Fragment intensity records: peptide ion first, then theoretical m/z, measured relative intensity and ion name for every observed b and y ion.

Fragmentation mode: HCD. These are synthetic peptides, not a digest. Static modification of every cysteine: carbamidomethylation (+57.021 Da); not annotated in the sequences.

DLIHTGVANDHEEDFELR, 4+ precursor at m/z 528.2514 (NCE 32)
144.605 2 y2++
175.119 32 y1+
209.126 1 y3++
229.118 30 b2+
282.661 3 y4++
288.203 100 y2+
319.169 4 b6++
342.202 1 b3+
368.703 1 b7++
404.222 2 b8++
417.246 36 y3+
461.243 5 b9++
479.261 4 b4+
537.746 34 y8++
564.314 27 y4+
580.309 6 b5+
587.286 4 b11++
590.268 45 y15+++
595.260 34 y9++
627.962 30 y16+++
637.330 23 b6+
652.281 35 y10++
679.341 31 y5+
687.800 63 y11++
736.399 7 b7+
737.334 12 y12++
765.845 27 y13++
773.842 20 b14++
807.436 10 b8+
808.384 37 y6+
816.368 59 y14++
884.898 5 y15++
921.479 3 b9+
937.426 42 y7+
941.440 2 y16++
1036.506 2 b10+
1074.485 7 y8+
1189.512 7 y9+
1303.555 1 y10+
1374.592 2 y11+
1473.661 1 y12+

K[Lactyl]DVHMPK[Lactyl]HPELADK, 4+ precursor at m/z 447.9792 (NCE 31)
147.113 96 y1+
262.140 19 y2+
276.642 24 b4++
316.150 41 b2+
333.177 23 y3+
336.682 100 y6++
337.182 34 y8+++
342.163 15 b5++
369.533 14 y9+++
405.211 16 y7++
415.219 28 b3+
446.261 39 y4+
448.552 60 b10+++
458.899 21 y11+++
486.247 8 b11+++
490.747 19 b7++
530.264 25 y13+++
548.268 8 b13+++
552.278 35 b4+
553.796 41 y9++
559.277 15 b8++
575.304 19 y5+
619.316 26 y10++
672.324 7 b10++
672.356 30 y6+
683.318 13 b5+
687.845 1 y11++
728.866 5 b11++
809.415 12 y7+
980.487 14 b7+
1009.531 2 y8+
1117.546 2 b8+

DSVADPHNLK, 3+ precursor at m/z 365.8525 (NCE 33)
147.113 29 y1+
203.066 20 b2+
256.153 16 y4++
260.197 9 y2+
304.679 100 y5++
362.193 4 y6++
374.240 41 y3+
511.299 40 y4+
608.352 67 y5+
794.416 11 y7+

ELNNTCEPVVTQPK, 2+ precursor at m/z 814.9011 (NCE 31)
147.113 42 y1+
243.134 7 b2+
244.166 100 y2+
357.177 4 b3+
372.224 16 y3+
384.734 1 y7++
471.220 3 b4+
473.272 36 y4+
529.271 2 y9++
572.267 3 b5+
572.340 31 y5+
671.409 2 y6+
693.838 3 y12++
768.461 60 y7+
897.504 14 y8+
1057.462 2 b9+
1057.535 32 y9+
1158.582 27 y10+
1482.689 2 b13+

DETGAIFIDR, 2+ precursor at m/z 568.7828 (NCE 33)
175.119 100 y1+
245.077 30 b2+
403.230 10 y3+
550.298 35 y4+
663.382 24 y5+
734.336 31 b7+
791.441 30 y7+
892.489 30 y8+

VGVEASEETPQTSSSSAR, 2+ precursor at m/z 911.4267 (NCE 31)
157.097 21 b2+
175.119 16 y1+
246.156 5 y2+
256.166 23 b3+
333.188 3 y3+
385.208 13 b4+
420.220 5 y4+
456.245 14 b5+
507.252 4 y5+
511.249 2 y10++
543.277 2 b6+
594.284 21 y6+
695.332 16 y7+
801.362 10 b8+
823.390 4 y8+
902.410 16 b9+
920.443 100 y9+
1021.491 30 y10+
1127.521 2 b11+
1150.533 29 y11+
1279.576 22 y12+
1366.608 32 y13+
1402.633 2 b14+
1437.645 13 y14+
1566.688 3 y15+

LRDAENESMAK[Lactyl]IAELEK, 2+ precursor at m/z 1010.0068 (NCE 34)
147.113 81 y1+
276.155 45 y2+
389.239 41 y3+
518.282 23 y4+
589.319 44 y5+
659.309 31 b11++
915.417 32 b8+
1046.457 38 b9+
1117.494 76 b10+
1317.610 100 b11+
1430.694 22 b12+
1501.732 18 b13+
1630.774 48 b14+

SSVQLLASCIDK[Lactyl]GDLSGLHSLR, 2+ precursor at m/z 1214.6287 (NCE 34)
175.071 14 b2+
175.119 84 y1+
274.140 27 b3+
288.203 25 y2+
375.235 22 y3+
402.198 46 b4+
512.294 27 y4+
515.282 38 b5+
625.378 7 y5+
682.399 26 y6+
769.432 26 y7+
882.516 96 y8+
997.543 17 y9+
1054.564 53 y10+
1254.680 100 y11+
1369.707 57 y12+
1482.791 29 y13+

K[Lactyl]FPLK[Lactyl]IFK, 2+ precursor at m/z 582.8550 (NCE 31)
147.113 9 y1+
294.181 8 y2+
348.192 17 b2+
407.265 6 y3+
409.263 30 y6++
436.268 2 b6++
445.245 1 b3+
482.797 1 y7++
558.329 2 b4+
607.381 16 y4+
720.465 5 y5+
758.445 3 b5+
817.518 100 y6+
964.587 6 y7+

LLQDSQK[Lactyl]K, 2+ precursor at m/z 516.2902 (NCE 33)
147.113 65 y1+
227.175 36 b2+
347.229 44 y2+
459.748 18 y7++
562.320 51 y4+
677.346 76 y5+
805.405 100 y6+
918.489 38 y7+